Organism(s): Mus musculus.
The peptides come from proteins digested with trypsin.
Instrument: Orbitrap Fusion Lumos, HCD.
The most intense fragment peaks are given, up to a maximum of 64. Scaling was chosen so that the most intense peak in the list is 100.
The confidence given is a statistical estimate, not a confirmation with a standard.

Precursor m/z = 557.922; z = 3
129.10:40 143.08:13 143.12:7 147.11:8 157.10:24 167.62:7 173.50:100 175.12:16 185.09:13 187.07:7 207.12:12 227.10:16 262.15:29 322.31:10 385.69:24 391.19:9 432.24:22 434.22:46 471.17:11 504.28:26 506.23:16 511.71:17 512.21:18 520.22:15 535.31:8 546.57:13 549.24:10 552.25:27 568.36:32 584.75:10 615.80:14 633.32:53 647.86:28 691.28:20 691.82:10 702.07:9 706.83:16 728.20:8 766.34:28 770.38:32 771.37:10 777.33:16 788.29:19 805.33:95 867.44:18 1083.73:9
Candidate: RC(cam)TSEGNPHELESR, 99%
Theoretical neutral mass: 1670.7431 Da
Share of listed intensity explained: 50%
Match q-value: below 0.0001
Assigned peaks:
ion	m/z
b7	805.33
y5	633.32
y7^2+	434.22
y6	770.38
y2	262.15
precursor-17^3+	552.25
y4	504.28
y6^2+	385.69
b6	691.28
b7-17	788.29
y7	867.44
b9-17^2+ isotope	512.21
b9-17^2+	511.71
a7	777.33
y1	175.12
b9^2+	520.22
b10^2+	584.75
y3	391.19